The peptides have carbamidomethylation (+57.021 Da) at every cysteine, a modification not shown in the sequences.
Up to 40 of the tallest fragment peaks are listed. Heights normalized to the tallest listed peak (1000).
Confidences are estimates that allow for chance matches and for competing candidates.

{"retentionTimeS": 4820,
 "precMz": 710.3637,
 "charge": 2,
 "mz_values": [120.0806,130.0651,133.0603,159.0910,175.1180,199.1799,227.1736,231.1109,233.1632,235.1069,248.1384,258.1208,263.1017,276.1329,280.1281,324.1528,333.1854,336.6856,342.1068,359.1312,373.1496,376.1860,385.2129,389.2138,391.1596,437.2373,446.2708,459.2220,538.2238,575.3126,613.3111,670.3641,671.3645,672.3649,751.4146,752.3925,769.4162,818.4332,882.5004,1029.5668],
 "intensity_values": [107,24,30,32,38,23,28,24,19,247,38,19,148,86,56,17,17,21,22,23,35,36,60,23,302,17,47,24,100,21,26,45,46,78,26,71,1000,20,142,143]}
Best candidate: DFQFLPPELTGR
How sure: firm, 99%
Modified residues: none; Molecular formula: C66H98N16O19; Theoretical neutral mass: 1418.7194 Da; Error: -4.6 ppm; Cleavages seen: 9 of 11
Matched peaks:
| m/z | ion |
|---|---|
| 120.08 | immonium F |
| 175.12 | y1 |
| 235.11 | a2 |
| 248.14 | internal-FQ-CO |
| 263.10 | b2 |
| 276.13 | internal-FQ |
| 324.15 | internal-PPE |
| 333.19 | y3 |
| 336.69 | y6²⁺ |
| 373.15 | b3-H2O |
| 385.21 | y7²⁺ |
| 389.21 | internal-QFL |
| 391.16 | b3 |
| 437.24 | internal-LPPE |
| 446.27 | y4 |
| 538.22 | b4 |
| 575.31 | y5 |
| 672.36 | y6 |
| 752.39 | y7-NH3 |
| 769.42 | y7 |
| 882.50 | y8 |
| 1029.57 | y9 |

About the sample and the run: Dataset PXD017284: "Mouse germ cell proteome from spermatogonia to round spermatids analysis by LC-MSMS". organism=Mus musculus. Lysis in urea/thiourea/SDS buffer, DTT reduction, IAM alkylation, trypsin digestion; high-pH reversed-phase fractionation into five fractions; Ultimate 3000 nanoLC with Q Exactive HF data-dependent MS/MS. Recorded for this sample: material: male germ cells; fraction: fraction 3. The digesting enzyme was trypsin. Acquired on Q Exactive HF with HCD.